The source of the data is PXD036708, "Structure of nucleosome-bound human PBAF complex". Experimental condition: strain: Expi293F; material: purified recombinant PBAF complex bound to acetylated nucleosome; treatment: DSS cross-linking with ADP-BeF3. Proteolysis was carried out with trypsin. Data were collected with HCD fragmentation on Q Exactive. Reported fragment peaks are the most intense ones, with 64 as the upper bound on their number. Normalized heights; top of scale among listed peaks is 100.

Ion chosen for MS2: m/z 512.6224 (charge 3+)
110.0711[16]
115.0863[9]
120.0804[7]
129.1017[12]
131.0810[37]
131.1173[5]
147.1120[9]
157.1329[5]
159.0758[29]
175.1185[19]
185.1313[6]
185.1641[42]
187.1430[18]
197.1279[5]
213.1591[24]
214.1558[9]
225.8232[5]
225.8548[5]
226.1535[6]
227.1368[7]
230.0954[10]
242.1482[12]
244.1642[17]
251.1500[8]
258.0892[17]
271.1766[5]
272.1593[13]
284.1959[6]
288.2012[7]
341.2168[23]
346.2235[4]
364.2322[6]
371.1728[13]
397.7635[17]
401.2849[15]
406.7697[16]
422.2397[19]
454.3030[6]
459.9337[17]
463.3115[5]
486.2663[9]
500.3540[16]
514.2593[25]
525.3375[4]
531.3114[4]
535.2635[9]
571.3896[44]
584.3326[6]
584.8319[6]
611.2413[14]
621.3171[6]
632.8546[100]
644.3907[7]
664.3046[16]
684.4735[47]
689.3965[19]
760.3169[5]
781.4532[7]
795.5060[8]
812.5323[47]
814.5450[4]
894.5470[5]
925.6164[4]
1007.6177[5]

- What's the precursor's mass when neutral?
  Mass (neutral) 1534.845 Da, computed as (m/z − 1.00728) × 3.

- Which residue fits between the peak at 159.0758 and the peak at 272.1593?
  The residue matching the gap of 113.0835 is leucine or isoleucine (L/I), residue mass 113.0841.

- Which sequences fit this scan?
  SALPC(cam)LLHLLSSPK, probability 99%

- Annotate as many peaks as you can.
  110.07 = imm H | 129.10 = y1-H2O+ | 131.08 = a2+ | 147.11 = y1+ | 159.08 = b2+ | 226.15 = y2-H2O+ | 227.14 = y2-NH3+ | 244.16 = y2+ | 272.16 = b3+ | 364.23 = int LLH | 371.17 = int LPC(cam) | 422.24 = y11+++ | 459.93 = y12+++ | 531.31 = y5+ | 584.33 = y10++ | 584.83 = y10++ 13C | 621.32 = int PC(cam)LLH | 632.85 = y11++ | 644.39 = y6+ | 689.40 = y12++ | 781.45 = y7+ | 1007.62 = y9+